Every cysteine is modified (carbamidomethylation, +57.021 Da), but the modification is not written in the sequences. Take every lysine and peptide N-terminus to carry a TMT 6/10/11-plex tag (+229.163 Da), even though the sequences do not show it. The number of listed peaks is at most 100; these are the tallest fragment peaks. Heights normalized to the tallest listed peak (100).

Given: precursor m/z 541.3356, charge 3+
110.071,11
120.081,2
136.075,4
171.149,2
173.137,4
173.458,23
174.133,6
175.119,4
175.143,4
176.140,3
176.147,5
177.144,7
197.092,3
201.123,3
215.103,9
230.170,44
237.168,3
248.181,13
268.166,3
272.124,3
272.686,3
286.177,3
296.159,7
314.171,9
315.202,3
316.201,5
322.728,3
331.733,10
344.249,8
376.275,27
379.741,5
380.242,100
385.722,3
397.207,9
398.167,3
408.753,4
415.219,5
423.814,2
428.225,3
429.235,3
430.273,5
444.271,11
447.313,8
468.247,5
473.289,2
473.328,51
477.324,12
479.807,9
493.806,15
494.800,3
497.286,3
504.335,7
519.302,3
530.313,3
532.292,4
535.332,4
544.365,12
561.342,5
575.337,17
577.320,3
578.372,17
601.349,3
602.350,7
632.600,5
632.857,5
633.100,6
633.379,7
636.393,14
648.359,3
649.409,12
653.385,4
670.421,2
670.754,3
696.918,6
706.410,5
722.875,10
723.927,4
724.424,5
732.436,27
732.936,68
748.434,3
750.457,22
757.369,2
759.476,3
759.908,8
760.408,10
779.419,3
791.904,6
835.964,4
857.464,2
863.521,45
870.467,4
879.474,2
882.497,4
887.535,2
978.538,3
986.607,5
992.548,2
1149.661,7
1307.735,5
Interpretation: YKHVYPK (fair)
Neutral mass: 1620.985 Da
Annotation:
mz,ion
473.328,y2+
376.275,y1+
575.337,b5++
493.806,b4++
636.393,y3+
110.071,imm H
444.271,b3++
1149.661,b5+
986.607,b4+
535.332,precursor-H2O+++
136.075,imm Y
237.168,y2++
887.535,b3+

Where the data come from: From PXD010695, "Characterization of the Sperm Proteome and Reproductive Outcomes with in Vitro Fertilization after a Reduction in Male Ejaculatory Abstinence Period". Material from Homo sapiens was analysed. Sample conditions: material: sperm from semen; clinical group: normal. Enzymatic digestion was performed using trypsin. Spectra were acquired by HCD fragmentation; the instrument was Orbitrap Fusion.